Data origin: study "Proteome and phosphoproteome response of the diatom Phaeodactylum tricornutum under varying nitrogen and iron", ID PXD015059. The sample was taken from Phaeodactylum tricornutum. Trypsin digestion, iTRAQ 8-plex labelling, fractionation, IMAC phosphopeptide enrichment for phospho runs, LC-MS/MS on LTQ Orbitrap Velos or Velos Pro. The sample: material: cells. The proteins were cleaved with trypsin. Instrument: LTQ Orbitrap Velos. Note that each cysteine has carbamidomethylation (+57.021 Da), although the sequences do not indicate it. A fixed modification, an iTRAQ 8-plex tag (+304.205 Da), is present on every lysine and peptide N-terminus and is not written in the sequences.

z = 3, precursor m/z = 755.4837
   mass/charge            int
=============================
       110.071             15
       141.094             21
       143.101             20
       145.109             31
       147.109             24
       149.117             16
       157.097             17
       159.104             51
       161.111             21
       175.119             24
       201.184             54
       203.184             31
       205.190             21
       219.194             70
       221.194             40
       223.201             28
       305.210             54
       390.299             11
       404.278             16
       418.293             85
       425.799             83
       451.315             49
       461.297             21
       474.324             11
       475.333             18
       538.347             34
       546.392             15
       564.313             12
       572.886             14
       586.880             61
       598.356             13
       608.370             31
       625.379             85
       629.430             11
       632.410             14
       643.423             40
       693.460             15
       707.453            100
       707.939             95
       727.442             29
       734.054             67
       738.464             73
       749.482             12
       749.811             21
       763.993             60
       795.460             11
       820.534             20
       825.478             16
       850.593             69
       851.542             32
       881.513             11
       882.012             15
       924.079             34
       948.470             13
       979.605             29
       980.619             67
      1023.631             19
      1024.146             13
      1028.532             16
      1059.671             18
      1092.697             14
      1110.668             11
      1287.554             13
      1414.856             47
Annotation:
* 451.32 = y1
* 538.35 = y2
* 625.38 = y3
* 738.46 = y4
* 851.54 = y5
* 979.61 = y6
* 1092.70 = y7
* 1414.86 = y10
* 924.08 = y11²⁺
* 418.29 = b1
* 850.59 = b2
* 425.80 = b2²⁺
* 474.32 = b3²⁺
* 586.88 = b5²⁺
* 643.42 = b6²⁺
* 707.45 = b7²⁺
* 763.99 = b8²⁺
* 820.53 = b9²⁺
* 390.30 = a1
* 749.48 = parent-H2O³⁺
* 749.81 = parent-NH3³⁺
* 564.31 = internal PPQLQ
* 305.21 = cleaved tag
First choice: IKPPQLQLLSSK - high
Modifications: only the fixed ones | Error: -4.5 ppm | Intensity explained: 49% | Bonds covered: 10 of 11 | Source protein: Translation initiation factor IF2/IF5 domain-containing protein (PTTT1_LOCUS12413, A0A8J9S1U7) | Measured neutral mass: 2263.429 Da | Order not shown by the fragments: P4-Q5